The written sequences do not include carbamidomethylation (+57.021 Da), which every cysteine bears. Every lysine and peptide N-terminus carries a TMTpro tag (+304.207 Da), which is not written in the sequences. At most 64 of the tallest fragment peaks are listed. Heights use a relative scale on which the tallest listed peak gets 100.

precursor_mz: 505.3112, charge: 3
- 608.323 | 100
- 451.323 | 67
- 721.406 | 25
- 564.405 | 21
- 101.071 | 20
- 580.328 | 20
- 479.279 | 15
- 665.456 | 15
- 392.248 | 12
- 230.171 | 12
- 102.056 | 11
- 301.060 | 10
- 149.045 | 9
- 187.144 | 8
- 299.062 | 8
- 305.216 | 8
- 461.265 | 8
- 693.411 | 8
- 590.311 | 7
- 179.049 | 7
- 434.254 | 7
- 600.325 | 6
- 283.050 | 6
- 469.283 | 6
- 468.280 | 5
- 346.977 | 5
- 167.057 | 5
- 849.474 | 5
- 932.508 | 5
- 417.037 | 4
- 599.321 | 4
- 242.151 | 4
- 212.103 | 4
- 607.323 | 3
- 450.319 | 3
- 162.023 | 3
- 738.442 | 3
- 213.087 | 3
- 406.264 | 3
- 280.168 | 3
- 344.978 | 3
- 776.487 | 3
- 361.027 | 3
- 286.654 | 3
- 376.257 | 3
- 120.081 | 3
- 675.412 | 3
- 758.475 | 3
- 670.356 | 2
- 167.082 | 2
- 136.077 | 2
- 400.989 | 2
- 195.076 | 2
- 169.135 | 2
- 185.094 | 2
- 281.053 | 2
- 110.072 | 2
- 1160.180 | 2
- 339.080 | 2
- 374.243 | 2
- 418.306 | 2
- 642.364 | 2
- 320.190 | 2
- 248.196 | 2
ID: SSELQTIK
Chance of being right: 0.99
Chemical formula: C54[13C]14H118N12[15N]4O21
Mass error: +7.2 ppm
Share of listed intensity explained: 66%
Protein's organism: Mus musculus
Precursor neutral mass: 1512.912 Da
Fragment assignments:
ion	m/z
imm. Q	101.071
imm. E	102.056
int LQ	242.151
cleaved tag	305.216
b1	392.248
y1	451.323
b2-H2O	461.265
b2	479.279
y2	564.405
a3	580.328
b3-H2O	590.311
b3	608.323
y3	665.456
a4	693.411
b4	721.406
y4-NH3	776.487
b5	849.474
b6-H2O	932.508

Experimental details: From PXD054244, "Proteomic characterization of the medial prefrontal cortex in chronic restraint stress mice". Organism(s): Mus musculus. Sample details: material: medial prefrontal cortex. The peptides come from proteins digested with trypsin. Data were collected on Orbitrap Fusion Lumos.